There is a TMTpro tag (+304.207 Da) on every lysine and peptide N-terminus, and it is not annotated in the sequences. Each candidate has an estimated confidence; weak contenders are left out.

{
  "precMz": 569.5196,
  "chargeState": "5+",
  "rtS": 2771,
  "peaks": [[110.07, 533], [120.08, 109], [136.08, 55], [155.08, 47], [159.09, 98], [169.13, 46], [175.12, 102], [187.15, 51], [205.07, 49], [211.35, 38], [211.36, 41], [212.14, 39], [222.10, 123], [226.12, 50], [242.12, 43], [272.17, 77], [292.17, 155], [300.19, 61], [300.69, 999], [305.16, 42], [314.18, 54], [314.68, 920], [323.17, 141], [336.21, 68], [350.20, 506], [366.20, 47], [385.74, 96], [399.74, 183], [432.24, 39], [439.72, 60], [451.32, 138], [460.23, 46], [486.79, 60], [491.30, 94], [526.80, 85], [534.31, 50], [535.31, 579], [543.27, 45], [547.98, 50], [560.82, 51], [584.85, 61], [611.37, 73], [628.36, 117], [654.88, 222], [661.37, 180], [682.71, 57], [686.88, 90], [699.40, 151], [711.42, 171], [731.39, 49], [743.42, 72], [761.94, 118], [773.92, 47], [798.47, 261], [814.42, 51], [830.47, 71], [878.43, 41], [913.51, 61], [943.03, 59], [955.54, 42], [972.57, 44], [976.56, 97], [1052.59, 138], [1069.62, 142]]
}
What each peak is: H immonium 110.07, int PG 155.08, W immonium 159.09, y1 175.12, int GM(ox) 205.07, int PQ 226.12, int PGS 242.12, y2 272.17, b2^2 314.68, int PPQ 323.17, b3^2 350.20, b4^2 399.74, int PPQH 460.23, y9^2 486.79, b1 491.30, y10-17^2 526.80, y10^2 535.31, b7^2 560.82, y11^2 584.85, y5-17 611.37, b2 628.36, y13-64^2 654.88, y19^3 682.71, y13^2 686.88, b3 699.40, y14-64^2 711.42, y14^2 743.42, b4 798.47, y9-17 955.54, y9 972.57, y10-17 1052.59, y10 1069.62
Candidate peptides:
  WHAVPPQHTLGM(ox)VPGSSISLRPR, almost certain
Modified residues: oxidation on M12
Share of listed intensity explained: 63%
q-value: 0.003
Protein's organism: Mus musculus
Neutral mass: 2842.562 Da
Residues the ladder does not order: P5-Q7, H8-T9, G11-M12, G15-R21

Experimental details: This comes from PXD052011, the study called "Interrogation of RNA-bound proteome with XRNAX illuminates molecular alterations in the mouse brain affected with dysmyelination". Organism(s): Mus musculus. Experimental condition: material: whole brain. Digestion was done with trypsin. The peptide ions were fragmented by HCD; the mass spectrometer was Q Exactive HF-X.